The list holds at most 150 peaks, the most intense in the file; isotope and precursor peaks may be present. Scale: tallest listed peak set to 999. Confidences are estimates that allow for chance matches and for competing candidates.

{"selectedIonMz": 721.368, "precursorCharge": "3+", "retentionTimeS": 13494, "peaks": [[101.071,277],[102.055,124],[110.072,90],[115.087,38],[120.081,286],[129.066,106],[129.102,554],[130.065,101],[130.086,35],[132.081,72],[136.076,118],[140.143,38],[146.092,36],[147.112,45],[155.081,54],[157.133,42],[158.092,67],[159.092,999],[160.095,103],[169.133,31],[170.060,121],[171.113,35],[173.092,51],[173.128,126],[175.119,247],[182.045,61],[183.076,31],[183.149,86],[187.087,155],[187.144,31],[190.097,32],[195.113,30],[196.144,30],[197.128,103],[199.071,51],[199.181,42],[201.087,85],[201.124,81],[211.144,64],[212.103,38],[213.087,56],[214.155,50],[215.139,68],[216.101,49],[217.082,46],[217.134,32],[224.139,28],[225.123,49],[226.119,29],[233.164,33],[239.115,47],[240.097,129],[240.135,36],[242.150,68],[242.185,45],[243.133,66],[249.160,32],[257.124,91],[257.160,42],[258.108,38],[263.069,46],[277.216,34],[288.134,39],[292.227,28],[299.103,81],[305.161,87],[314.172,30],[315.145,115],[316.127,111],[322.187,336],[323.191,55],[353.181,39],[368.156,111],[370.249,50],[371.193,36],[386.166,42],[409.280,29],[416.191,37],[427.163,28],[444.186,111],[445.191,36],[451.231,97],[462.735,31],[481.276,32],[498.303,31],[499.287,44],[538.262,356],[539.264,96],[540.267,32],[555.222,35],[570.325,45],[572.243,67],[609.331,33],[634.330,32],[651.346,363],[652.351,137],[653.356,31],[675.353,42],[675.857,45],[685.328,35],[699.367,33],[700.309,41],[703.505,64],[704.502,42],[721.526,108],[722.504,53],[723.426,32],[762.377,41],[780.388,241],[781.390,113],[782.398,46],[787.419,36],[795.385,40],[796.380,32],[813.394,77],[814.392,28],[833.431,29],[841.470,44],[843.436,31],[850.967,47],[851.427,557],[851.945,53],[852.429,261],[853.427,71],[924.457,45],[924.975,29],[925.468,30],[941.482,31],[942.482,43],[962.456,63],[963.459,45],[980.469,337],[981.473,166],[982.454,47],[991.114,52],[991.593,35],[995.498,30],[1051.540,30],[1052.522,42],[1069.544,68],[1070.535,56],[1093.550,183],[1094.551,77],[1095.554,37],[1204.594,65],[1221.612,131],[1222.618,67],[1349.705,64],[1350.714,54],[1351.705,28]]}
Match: GAWEQQIKQLEAELSEFR 99%
Modified residues: none; Elemental formula: C96H148N26O31; Monoisotopic mass: 2161.0804 Da; Backbone bonds with an ion: 16 of 17; Species: Homo sapiens; Observed mass: 2161.082 Da; Order not shown by the fragments: G1-A2
Marked peaks:
ion	m/z
Imm-W	159.092
y7	851.427
y5	651.346
y4	538.262
y8	980.469
y2	322.187
Imm-F	120.081
a2	101.071
y7 iso1	852.429
y1	175.119
y6	780.388
y9	1093.550
y8 iso1	981.473
y5 iso1	652.351
y10	1221.612
int. EQ-H2O	240.097
int. LS-CO	173.128
Imm-E	102.055
b3	315.145
y6 iso1	781.390
b4	444.186
int. WE	316.127
int. EQQ-H2O	368.156
b2	129.066
Imm-W iso1	160.095
y3	451.231
y4 iso1	539.264
int. QQ	257.124
y2-NH3	305.161
int. EA	201.087
int. LS	201.124
y9 iso1	1094.551
b7	813.394
y7 iso2	853.427
int. LE-CO	215.139
int. QI	242.150
b9	1069.544
y10 iso1	1222.618
b5	572.243
y1-NH3	158.092
int. LE	243.133
y10-NH3	1204.594
y11	1349.705
y8-H2O	962.456
y2 iso1	323.191
y11 iso1	1350.714
int. EA-CO	173.092
int. SE-H2O	199.071
int. QI-CO	214.155
int. LE-H2O	225.123
y6 iso2	782.398
int. SE	217.082
b8-NH3	924.457
int. IK	242.185
y11²⁺ iso1	675.857
y8-H2O iso1	963.459
int. KQLE	499.287
int. KQ	257.160
y11²⁺	675.353
int. EQQ	386.166
b9-NH3	1052.522
b6	700.309
y6-H2O	762.377
b7-H2O	795.385
int. WE-CO	288.134
int. QLE-H2O	353.181
int. EQ	258.108
a4	416.191
y9 iso2	1095.554
b4 iso1	445.191
y13-NH3²⁺	787.419
int. QLE	371.193
b5-NH3	555.222
y4 iso2	540.267
y5 iso2	653.356
b8	941.482
int. EA-H2O	183.076
int. QQIK	498.303
b8-NH3²⁺	462.735
b8-NH3 iso1	925.468
b9-H2O	1051.540
int. LEA	314.172
y3²⁺	226.119
b7 iso1	814.392

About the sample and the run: The specimen is from Homo sapiens. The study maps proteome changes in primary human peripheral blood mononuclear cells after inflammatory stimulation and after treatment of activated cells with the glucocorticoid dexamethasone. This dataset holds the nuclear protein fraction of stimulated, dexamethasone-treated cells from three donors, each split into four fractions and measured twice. Conditions of this sample: material: peripheral blood mononuclear cells; treatment: inflammatory stimulation plus dexamethasone; extract: nuclear proteins; method: Q Exactive LC-MS/MS. Proteins were proteolysed with trypsin. Fragmentation was done with HCD.